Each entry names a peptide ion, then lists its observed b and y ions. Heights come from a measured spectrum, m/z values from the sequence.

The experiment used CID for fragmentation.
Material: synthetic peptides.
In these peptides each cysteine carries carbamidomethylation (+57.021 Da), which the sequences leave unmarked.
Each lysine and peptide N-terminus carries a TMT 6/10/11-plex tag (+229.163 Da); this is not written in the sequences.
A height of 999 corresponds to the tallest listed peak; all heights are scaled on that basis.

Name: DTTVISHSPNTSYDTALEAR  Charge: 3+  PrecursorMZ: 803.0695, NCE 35
246.16: 50 y2 / 330.69: 10 y6^2 /
345.20: 60 b1 / 375.20: 40 y3 /
388.20: 10 y7^2 / 446.24: 20 b2 /
469.73: 30 y8^2 / 488.28: 40 y4 /
492.27: 200 b7^2 / 513.25: 90 y9^2 /
535.79: 999 b8^2 / 547.29: 90 b3 /
559.32: 80 y5 / 563.77: 30 y10^2 /
584.31: 50 b9^2 / 620.79: 50 y11^2 /
641.34: 130 b10^2 / 646.36: 210 b4 /
660.37: 400 y6 / 669.32: 270 y12^2 /
691.86: 110 b11^2 / 712.84: 150 y13^2 /
735.38: 80 b12^2 / 759.45: 480 b5 /
775.39: 330 y7 / 781.37: 500 y14^2 /
816.91: 50 b13^2 / 824.88: 80 y15^2 /
846.48: 360 b6 / 874.42: 360 b14^2 /
881.42: 30 y16^2 / 924.94: 100 b15^2 /
930.96: 40 y17^2 / 938.46: 140 y8 /
960.46: 130 b16^2 / 981.48: 30 y18^2 /
983.54: 130 b7 / 1017.00: 290 b17^2 /
1025.49: 150 y9 / 1032.01: 70 y19^2 /
1070.57: 190 b8 / 1081.53: 300 b18^2 /
1117.04: 130 b19^2 / 1126.54: 470 y10 /
1167.62: 10 b9 / 1240.58: 80 y11 /
1337.63: 629 y12 / 1424.67: 140 y13

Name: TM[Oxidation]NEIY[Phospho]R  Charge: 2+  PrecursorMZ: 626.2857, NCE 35
175.12: 20 y1 / 330.64: 40 y4^2 /
331.22: 250 b1 / 387.66: 20 y5^2 /
418.15: 360 y2 / 461.18: 40 y6^2 /
478.25: 200 b2 / 531.23: 999 y3 /
592.30: 230 b3 / 660.28: 110 y4 /
721.34: 659 b4 / 774.32: 450 y5 /
834.42: 789 b5 / 921.35: 200 y6 /
1077.45: 450 b6

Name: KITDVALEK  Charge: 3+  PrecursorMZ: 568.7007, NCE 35
294.22: 50 b1^2 / 350.76: 60 b2^2 /
376.28: 150 y1 / 401.28: 60 b3^2 /
458.80: 999 b4^2 / 505.32: 200 y2 /
508.33: 260 b5^2 / 543.85: 529 b6^2 /
559.34: 10 y8^2 / 600.39: 180 b7^2 /
618.40: 170 y3 / 664.91: 160 b8^2 /
689.44: 170 y4 / 700.51: 10 b2 /
788.51: 330 y5 / 903.53: 30 y6 /
916.59: 30 b4 / 1004.58: 20 y7 /
1086.69: 20 b6 / 1117.67: 10 y8

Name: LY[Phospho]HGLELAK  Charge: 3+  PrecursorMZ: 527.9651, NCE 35
362.18: 90 b3^2 / 376.28: 260 y1 /
390.69: 240 b4^2 / 447.31: 709 y2 /
498.81: 10 y7^2 / 511.75: 999 b6^2 /
560.40: 290 y3 / 568.29: 300 b7^2 /
603.81: 230 b8^2 / 689.44: 220 y4 /
723.34: 70 b3 / 780.36: 20 b4 /
802.52: 20 y5 / 859.55: 20 y6 /
893.45: 20 b5

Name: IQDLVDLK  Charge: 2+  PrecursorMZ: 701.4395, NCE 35
343.25: 120 b1 / 376.28: 150 y1 /
471.31: 90 b2 / 489.36: 999 y2 /
586.34: 819 b3 / 604.39: 170 y3 /
798.49: 150 b5 / 816.54: 549 y5 /
913.52: 769 b6 / 931.57: 90 y6 /
1026.60: 70 b7 / 1059.62: 140 y7

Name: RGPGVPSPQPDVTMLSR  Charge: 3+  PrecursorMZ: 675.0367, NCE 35
262.15: 10 y2 / 299.19: 40 b4^2 /
348.72: 50 b5^2 / 375.24: 40 y3 /
386.27: 30 b1 / 397.25: 70 b6^2 /
411.21: 10 y7^2 / 440.76: 180 b7^2 /
443.29: 20 b2 / 459.74: 50 y8^2 /
489.29: 60 b8^2 / 506.28: 50 y4 /
523.77: 20 y9^2 / 540.35: 150 b3 /
553.32: 500 b9^2 / 572.29: 120 y10^2 /
597.37: 70 b4 / 601.85: 30 b10^2 /
607.32: 120 y5 / 659.36: 260 b11^2 /
664.34: 60 y12^2 / 696.44: 230 b5 /
706.39: 290 y6 / 708.89: 60 b12^2 /
742.38: 20 y14^2 / 759.42: 80 b13^2 /
790.91: 20 y15^2 / 793.49: 10 b6 /
819.42: 10 y16^2 / 821.42: 70 y7 /
824.94: 60 b14^2 / 880.52: 190 b7 /
881.48: 140 b15^2 / 918.47: 999 y8 /
925.00: 70 b16^2 / 1046.53: 40 y9 /
1105.63: 90 b9 / 1143.58: 110 y10 /
1230.61: 20 y11 / 1327.67: 30 y12

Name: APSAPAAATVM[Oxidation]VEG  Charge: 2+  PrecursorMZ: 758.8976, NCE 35
301.21: 400 b1 / 304.15: 44 y3 /
451.19: 311 y4 / 485.29: 67 b3 /
550.25: 67 y5 / 556.33: 888 b4 /
651.30: 200 y6 / 722.34: 999 y7 /
724.42: 133 b6 / 793.38: 89 y8 /
795.46: 178 b7 / 866.49: 378 b8 /
961.47: 289 y10 / 967.54: 178 b9 /
1032.50: 44 y11 / 1066.61: 822 b10 /
1119.54: 22 y12 / 1213.64: 133 b11 /
1216.59: 666 y13

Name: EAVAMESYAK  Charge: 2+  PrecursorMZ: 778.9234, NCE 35
359.21: 290 b1 / 376.28: 320 y1 /
430.25: 490 b2 / 447.31: 280 y2 /
529.32: 599 b3 / 599.82: 40 y9^2 /
600.36: 569 b4 / 610.38: 250 y3 /
697.41: 659 y4 / 731.40: 340 b5 /
826.45: 410 y5 / 860.44: 500 b6 /
947.47: 210 b7 / 957.49: 529 y6 /
1028.53: 999 y7 / 1110.53: 210 b8 /
1127.60: 330 y8 / 1181.57: 270 b9 /
1198.63: 430 y9

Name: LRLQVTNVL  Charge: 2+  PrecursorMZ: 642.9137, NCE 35
231.17: 21 y2 / 343.25: 21 b1 /
370.75: 43 b4^2 / 420.29: 32 b5^2 /
446.26: 11 y4 / 470.81: 64 b6^2 /
471.79: 54 y8^2 / 499.36: 32 b2 /
527.83: 999 b7^2 / 577.37: 559 b8^2 /
612.44: 54 b3 / 740.50: 43 b4 /
839.57: 75 b5 / 940.61: 64 b6 /
942.57: 32 y8 / 1054.66: 183 b7 /
1153.73: 21 b8

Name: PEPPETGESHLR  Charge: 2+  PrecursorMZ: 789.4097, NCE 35
288.20: 30 y2 / 456.27: 605 b2 /
512.29: 197 y4 / 513.25: 61 y9^2 /
553.32: 15 b3 / 561.78: 76 y10^2 /
626.30: 45 y11^2 / 645.81: 61 b10^2 /
650.37: 15 b4 / 698.36: 61 y6 /
702.35: 91 b11^2 / 779.41: 197 b5 /
799.41: 212 y7 / 880.46: 15 b6 /
928.45: 30 y8 / 937.48: 15 b7 /
1025.50: 61 y9 / 1066.53: 151 b8 /
1122.55: 999 y10 / 1153.56: 45 b9 /
1251.60: 30 y11 / 1290.62: 30 b10 /
1403.70: 121 b11

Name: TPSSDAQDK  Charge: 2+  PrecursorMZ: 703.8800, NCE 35
331.22: 350 b1 / 376.28: 589 y1 /
491.30: 80 y2 / 515.30: 40 b3 /
538.77: 80 y8^2 / 602.33: 40 b4 /
619.36: 70 y3 / 690.40: 539 y4 /
717.36: 400 b5 / 788.40: 50 b6 /
805.43: 60 y5 / 892.46: 50 y6 /
916.46: 80 b7 / 979.49: 40 y7 /
1031.48: 639 b8 / 1076.54: 999 y8

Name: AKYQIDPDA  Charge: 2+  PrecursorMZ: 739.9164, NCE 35
302.13: 10 y3 / 475.30: 20 b4^2 /
531.84: 50 b5^2 / 589.82: 999 y8^2 /
695.39: 230 b8^2 / 949.59: 10 b4 /
1062.67: 10 b5 / 1177.70: 30 b6 /
1178.63: 20 y8

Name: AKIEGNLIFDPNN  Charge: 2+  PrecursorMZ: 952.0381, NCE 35
344.16: 30 y3 / 459.18: 10 y4 /
536.33: 40 b6^2 / 592.87: 80 b7^2 /
649.42: 80 b8^2 / 722.95: 60 b9^2 /
771.55: 40 b3 / 780.46: 999 b10^2 /
828.99: 20 b11^2 / 886.01: 40 b12^2 /
900.59: 30 b4 / 1071.66: 10 b6 /
1184.74: 30 b7 / 1297.82: 70 b8 /
1444.89: 40 b9 / 1559.92: 90 b10